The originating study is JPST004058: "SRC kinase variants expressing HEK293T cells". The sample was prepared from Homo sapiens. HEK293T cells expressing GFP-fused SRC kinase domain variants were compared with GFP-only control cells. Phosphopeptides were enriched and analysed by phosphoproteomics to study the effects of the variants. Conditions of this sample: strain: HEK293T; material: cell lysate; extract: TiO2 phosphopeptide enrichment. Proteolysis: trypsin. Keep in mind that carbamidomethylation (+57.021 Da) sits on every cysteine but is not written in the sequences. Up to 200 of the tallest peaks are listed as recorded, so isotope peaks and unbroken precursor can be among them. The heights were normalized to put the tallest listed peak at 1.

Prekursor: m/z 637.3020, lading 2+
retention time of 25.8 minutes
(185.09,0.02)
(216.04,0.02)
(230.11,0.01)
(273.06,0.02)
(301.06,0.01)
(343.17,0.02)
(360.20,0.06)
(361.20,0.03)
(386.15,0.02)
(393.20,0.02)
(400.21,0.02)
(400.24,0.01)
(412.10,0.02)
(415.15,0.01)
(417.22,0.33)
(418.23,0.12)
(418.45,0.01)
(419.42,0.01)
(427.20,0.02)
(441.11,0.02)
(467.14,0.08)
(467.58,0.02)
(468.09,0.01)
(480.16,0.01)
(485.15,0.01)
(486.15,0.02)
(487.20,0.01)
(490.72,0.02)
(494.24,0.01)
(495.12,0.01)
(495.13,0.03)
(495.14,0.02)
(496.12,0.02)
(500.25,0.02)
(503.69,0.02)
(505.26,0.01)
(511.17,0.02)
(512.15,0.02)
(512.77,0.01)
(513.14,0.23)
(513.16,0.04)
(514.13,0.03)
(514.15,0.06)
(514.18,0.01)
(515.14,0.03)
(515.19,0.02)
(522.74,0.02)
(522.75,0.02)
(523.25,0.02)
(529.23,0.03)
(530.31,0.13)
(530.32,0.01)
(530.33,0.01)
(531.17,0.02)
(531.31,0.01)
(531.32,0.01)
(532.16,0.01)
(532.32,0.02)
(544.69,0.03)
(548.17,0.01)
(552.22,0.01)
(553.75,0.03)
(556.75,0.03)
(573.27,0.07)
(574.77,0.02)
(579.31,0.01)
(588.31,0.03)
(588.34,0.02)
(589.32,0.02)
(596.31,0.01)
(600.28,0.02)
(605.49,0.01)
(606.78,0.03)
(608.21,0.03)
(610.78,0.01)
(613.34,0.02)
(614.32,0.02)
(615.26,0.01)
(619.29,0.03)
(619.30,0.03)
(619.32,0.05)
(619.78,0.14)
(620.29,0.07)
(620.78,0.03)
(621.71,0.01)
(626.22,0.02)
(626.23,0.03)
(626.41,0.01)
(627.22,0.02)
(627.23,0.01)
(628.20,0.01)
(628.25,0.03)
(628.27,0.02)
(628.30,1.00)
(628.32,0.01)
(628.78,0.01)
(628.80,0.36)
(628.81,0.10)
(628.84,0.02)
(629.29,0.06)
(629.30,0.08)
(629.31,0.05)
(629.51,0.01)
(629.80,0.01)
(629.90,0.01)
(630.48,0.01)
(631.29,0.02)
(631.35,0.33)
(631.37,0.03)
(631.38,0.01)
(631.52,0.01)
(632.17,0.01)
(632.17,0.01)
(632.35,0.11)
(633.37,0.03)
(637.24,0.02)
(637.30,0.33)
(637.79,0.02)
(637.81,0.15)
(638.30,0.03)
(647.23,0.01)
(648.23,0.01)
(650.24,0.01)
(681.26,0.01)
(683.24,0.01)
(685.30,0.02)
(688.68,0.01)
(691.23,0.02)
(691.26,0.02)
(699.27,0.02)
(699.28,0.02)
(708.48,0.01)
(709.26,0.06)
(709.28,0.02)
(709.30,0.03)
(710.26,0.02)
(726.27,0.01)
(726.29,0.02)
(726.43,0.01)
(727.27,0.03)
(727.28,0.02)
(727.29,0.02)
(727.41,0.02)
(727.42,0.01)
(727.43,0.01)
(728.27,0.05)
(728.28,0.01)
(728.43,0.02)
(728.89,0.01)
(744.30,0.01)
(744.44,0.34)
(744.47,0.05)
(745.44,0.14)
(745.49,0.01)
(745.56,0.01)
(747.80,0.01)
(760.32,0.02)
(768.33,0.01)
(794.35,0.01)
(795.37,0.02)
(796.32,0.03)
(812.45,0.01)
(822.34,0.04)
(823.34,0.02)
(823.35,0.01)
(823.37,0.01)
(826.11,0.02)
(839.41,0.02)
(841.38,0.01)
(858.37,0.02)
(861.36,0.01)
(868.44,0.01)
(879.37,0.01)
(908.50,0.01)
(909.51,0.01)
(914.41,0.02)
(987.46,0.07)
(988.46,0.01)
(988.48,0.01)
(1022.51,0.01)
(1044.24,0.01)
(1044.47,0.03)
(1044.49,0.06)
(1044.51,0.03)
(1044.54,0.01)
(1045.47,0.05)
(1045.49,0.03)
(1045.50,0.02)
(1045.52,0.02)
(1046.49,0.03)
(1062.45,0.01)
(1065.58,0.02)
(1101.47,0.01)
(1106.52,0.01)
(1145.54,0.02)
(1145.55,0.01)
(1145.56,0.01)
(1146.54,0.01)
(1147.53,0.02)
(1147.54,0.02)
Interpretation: QTGY[Phospho]LTIGGQR - firm, 99%
Chemical formula: C51H85N16O20P
Monoisotopic mass: 1272.5864 Da
Precursor error: +2.4 ppm
Intensity explained: 55%
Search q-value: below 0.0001
Source protein: Dual specificity mitogen-activated protein kinase kinase 7 (MAP2K7, O14733)
Residues the ladder does not order: G9-R11
Marked peaks:
230.11 → b2
273.06 → internal GY[Phospho]-28
301.06 → internal GY[Phospho]
343.17 → y3-17
360.20 → y3
417.22 → y4
418.23 → y4 13C
494.24 → y8^2+
512.15 → b4-18
513.14 → b4-17
514.13 → b4-17 13C
515.19 → internal TGY[Phospho]L
522.75 → y9^2+
523.25 → y9^2+ 13C
530.31 → y5
573.27 → y10^2+
588.31 → p-98^2+
613.34 → y6-18
614.32 → y6-17
626.23 → b5-17
627.23 → b5-17 13C
628.30 → p-18^2+
628.80 → p-18^2+ 13C
631.35 → y6
637.30 → p^2+
637.81 → p^2+ 13C
638.30 → p^2+ 13C2
726.29 → b6-18
726.43 → y7-18
727.27 → b6-17
727.41 → y7-17
744.30 → b6
744.44 → y7
745.44 → y7 13C
914.41 → b8
987.46 → y8
988.46 → y8 13C
1044.49 → y9
1145.54 → y10
1146.54 → y10 13C
1147.54 → y10 13C2